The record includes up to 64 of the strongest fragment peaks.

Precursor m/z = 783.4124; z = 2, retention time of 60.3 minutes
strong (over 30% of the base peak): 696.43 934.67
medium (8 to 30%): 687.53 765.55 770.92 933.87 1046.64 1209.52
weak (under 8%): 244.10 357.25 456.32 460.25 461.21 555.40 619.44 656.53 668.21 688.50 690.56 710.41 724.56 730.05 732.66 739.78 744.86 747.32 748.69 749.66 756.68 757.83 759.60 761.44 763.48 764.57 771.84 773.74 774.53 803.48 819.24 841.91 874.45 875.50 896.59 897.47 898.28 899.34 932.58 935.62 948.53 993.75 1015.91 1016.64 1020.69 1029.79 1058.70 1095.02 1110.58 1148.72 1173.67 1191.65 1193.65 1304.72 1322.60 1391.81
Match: SSPTFNEFTVVLPK [99%]
Elemental formula: C73H112N16O22; Precursor error: -2.2 ppm; Matched intensity: 48%; Bond coverage: 10 of 13; Precursor neutral mass: 1564.810 Da; Residues the ladder does not order: P3-T4, P13-K14
Annotation: 357.25 = y3 +LPK, 456.32 = y4 +V, 555.40 = y5 +V, 656.53 = y6 +T, 803.48 = y7 +F, 932.58 = y8 +E, 1046.64 = y9 +N, 1193.65 = y10 +F, 1391.81 = y12 +PT, 696.43 = y12(2+), 1110.58 = b10, 1209.52 = b11 +V, 1322.60 = b12 +L, 687.53 = y12-H2O(2+), 1191.65 = b11-H2O, 1304.72 = b12-H2O

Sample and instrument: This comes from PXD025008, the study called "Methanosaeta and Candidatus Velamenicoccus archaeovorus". Sample conditions: run type: fraction series; organism: Methanosaeta and Candidatus Velamenicoccus archaeovorus (enrichment culture); material: cells; medium: methanogenic medium with limonene as carbon source; extract: 10 000 S pellet (10kS cells); fraction: gel slice 02. Digestion protease: trypsin. Note that the data were acquired on LTQ Orbitrap Velos with CID fragmentation. Expect fragment mass errors of up to 0.5 m/z.